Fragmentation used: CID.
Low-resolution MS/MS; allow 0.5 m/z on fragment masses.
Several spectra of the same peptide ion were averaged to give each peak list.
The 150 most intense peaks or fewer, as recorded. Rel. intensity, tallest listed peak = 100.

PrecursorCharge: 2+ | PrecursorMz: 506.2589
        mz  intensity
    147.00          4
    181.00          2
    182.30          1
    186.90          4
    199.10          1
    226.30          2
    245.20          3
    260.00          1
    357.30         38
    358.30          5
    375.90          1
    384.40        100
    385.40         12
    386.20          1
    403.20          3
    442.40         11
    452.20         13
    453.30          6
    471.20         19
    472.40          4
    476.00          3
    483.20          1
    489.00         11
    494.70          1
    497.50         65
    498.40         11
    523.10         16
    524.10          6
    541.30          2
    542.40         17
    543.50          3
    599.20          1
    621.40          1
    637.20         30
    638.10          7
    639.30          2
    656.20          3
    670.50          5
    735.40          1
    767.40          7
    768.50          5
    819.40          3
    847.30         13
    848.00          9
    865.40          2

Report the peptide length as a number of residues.
9 residues in total.

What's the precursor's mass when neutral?
Multiplying (m/z − 1.00728) by 2 gives a neutral mass of 1010.503 Da.

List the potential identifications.
EDPQANPLK (99%)

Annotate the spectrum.
147.00 is y1 | 357.30 is y3 | 471.20 is y4 | 542.40 is y5 | 670.50 is y6 | 767.40 is y7 | 384.40 is y7++ | 245.20 is b2 | 541.30 is b5 | 452.20 is b4-H2O | 523.10 is b5-H2O | 637.20 is b6-H2O | 847.30 is b8-H2O | 497.50 is precursor-H2O++ | 358.30 is y3 isotope | 472.40 is y4 isotope | 543.50 is y5 isotope

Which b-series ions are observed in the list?
b2 and b5.

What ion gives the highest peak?
m/z 384.40 represents y7++, namely the last 7 residues (PQANPLK), charge 2+.

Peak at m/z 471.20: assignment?
What appears at m/z 471.20 is y4, namely the last 4 residues (NPLK), charge 1+.

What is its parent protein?
Probable dimethyl sulfoxide reductase chain YnfF (ynfF, P77783), residues 627 to 635.